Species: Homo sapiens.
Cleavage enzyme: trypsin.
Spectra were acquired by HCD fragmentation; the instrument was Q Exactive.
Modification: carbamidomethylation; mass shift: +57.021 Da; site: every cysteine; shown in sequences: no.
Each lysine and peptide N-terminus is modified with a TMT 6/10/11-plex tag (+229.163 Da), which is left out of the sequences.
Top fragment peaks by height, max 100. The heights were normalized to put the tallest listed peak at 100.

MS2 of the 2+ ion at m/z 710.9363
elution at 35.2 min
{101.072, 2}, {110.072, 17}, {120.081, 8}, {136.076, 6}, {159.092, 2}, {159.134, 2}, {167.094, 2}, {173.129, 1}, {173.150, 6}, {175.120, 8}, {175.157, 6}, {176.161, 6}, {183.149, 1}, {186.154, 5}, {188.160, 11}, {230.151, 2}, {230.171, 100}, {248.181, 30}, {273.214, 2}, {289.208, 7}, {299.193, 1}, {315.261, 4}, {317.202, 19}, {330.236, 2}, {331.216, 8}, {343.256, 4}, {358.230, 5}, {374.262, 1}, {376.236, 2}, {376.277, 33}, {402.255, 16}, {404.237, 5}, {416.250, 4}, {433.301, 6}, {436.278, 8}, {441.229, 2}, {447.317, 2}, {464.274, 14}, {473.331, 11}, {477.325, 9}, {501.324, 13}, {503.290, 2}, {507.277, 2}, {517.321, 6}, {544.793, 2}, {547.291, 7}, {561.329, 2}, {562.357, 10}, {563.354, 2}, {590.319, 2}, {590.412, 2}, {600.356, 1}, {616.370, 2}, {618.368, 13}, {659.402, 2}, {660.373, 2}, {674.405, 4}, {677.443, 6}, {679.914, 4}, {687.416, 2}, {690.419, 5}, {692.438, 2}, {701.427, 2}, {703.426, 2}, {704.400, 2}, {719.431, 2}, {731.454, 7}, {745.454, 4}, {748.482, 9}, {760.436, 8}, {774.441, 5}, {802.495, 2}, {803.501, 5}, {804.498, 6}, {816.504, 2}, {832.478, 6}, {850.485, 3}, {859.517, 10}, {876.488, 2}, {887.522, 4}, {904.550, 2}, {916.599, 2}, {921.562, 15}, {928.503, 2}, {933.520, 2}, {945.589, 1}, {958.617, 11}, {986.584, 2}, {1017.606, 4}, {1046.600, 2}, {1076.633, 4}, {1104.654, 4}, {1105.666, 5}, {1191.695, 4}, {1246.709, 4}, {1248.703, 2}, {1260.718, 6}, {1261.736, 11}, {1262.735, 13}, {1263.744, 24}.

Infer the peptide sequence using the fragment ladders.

The neutral mass calculated from the precursor m/z 710.9363 and charge 2+ is 1419.858 Da.

y ions: C-terminus first, starting mass water plus a proton (19.018):
y1 376.277: +357.259 = K(+229.16)
y2 562.357: +186.080 = W
y3 690.419: +128.062 = Q
y4 803.501: +113.082 = L/I
y5 904.550: +101.049 = T
Between the last y ion and the whole peptide (MH+): 516.32 = a gap (could be M + R, after taking off the terminal +229.16, in either order)

b series, read from the N-terminus, starting from a proton (1.007):
b1 317.202: +316.195 = S with the terminal +229.16
b2 404.237: +87.035 = S
b3 517.321: +113.084 = L/I
b4 618.368: +101.047 = T
b5 731.454: +113.086 = L/I
b6 859.517: +128.063 = Q
The gap from the last b ion to the whole peptide (MH+, less water) is 543.34, which corresponds to a gap (could be K(+229.16) + W, in either order)

This spectrum was matched to SSLTLQWK, which has a computed mass of 1419.849 Da. These steps cannot tell L from I.

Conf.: almost certain
Peak assignments:
230.171 intact tag
376.277 y1
317.202 b1
402.255 y4^2
618.368 b4
562.357 y2
859.517 b6
289.208 a1
731.454 b5
517.321 b3
690.419 y3
803.501 y4
404.237 b2
887.522 y5-NH3
159.092 immonium W
101.072 immonium Q
904.550 y5
600.356 b4-H2O